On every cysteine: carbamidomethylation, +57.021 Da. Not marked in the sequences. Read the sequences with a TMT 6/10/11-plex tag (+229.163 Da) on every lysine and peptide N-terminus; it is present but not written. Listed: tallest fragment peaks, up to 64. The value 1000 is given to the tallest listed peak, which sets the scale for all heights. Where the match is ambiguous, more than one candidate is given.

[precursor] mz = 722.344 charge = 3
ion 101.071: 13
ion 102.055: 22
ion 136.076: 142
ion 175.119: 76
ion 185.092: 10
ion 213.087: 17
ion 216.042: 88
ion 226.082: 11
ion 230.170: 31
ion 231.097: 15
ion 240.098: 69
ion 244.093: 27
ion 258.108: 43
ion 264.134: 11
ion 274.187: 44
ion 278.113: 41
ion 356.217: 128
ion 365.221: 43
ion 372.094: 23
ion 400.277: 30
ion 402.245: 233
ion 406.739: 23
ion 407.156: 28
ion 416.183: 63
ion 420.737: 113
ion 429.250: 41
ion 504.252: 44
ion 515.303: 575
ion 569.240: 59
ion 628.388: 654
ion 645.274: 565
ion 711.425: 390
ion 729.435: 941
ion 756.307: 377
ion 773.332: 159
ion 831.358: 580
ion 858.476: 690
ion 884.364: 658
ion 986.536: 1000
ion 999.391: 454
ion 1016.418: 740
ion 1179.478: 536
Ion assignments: 175.119 [y1 +R] | 274.187 [y2 +V] | 402.245 [y4 +GA] | 645.274 [y5 +Y(+79.97)] | 773.332 [y6 +Q] | 1016.418 [y8 +NE] | 1179.478 [y9 +Y] | 400.277 [b2 +VA] | 515.303 [b3 +D] | 628.388 [b4 +L] | 729.435 [b5 +T] | 858.476 [b6 +E] | 986.536 [b7 +Q] | 756.307 [y6-NH3] | 884.364 [y7-H2O] | 999.391 [y8-NH3] | 711.425 [b5-H2O] | 213.087 [int(TE-H2O)] | 226.082 [int(NE-H2O)] | 231.097 [int(TE)] | 240.098 [int(EQ-H2O)] | 244.093 [int(NE)] | 258.108 [int(EQ)] | 278.113 [int(YN)] | 372.094 [int(QY(+79.97))] | 407.156 [int(YNE)] | 101.071 [imm Q] | 102.055 [imm E] | 136.076 [imm Y] | 216.042 [imm Y(ph)] | 230.170 [intact tag]
Peptide: VADLTEQYNEQY(+79.97)GAVR
Conf.: very high, 99%
Elemental formula: C88[13C]4H143N23[15N]O34P
Monoisotopic mass: 2164.0041 Da
Bonds covered: 12 of 15
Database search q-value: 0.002
Protein match: RNA-binding protein 4 (RBM4, Q9BWF3)
Protein positions: 183-198
Order not shown by the fragments: V1-A2, N9-E10, G13-A14

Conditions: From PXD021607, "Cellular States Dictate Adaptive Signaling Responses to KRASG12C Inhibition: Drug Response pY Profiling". This one is from Homo sapiens. The sample: material: KRAS G12C lung cancer cell lines; genotype: KRAS G12C; extract: phosphotyrosine peptide enrichment (anti-pY-1000 and IMAC). The digest was prepared with trypsin. The mass spectrometer was Q Exactive.